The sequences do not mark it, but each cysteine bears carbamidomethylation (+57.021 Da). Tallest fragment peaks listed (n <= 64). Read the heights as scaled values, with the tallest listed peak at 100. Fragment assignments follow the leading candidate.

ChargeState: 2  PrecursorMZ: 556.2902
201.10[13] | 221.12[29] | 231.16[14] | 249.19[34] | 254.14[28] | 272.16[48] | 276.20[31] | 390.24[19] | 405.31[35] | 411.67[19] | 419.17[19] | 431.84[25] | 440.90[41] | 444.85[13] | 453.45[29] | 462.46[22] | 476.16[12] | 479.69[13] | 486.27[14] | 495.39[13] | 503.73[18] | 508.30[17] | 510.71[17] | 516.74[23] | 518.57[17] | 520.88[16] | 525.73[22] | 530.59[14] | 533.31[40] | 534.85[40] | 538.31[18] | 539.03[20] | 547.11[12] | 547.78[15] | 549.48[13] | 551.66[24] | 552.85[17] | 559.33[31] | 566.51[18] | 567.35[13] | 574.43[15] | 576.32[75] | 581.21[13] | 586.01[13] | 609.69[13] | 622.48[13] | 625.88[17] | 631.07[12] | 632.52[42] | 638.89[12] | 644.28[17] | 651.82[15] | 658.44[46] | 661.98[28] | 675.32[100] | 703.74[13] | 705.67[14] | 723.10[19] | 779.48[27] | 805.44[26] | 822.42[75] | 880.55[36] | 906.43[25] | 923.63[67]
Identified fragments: 276.20 = y2, 405.31 = y3, 576.32 = y4, 675.32 = y5, 822.42 = y6, 923.63 = y7, 462.46 = y7 2+, 805.44 = y6-NH3, 272.16 = b3-H2O, 419.17 = b4-H2O
Match: STTFVK[Carbamyl]ETR (prob. 0.85)
Chemical formula: C47H78N14O17 | Bonds covered: 6 of 8 | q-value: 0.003 | Neutral mass: 1110.566 Da | Residues whose order the peaks leave open: S1-T2, T8-R9

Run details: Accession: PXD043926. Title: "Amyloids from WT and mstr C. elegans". The sample comes from Caenorhabditis elegans. Sample conditions: strain: N2; genotype: wild type; material: whole worms; time: young adult; extract: amyloid enrichment (water-recovered, NaCl-precipitated insoluble fraction). The proteins had been digested by trypsin. Measured on Orbitrap Fusion Lumos (HCD). Fragment tolerance: 0.5 m/z.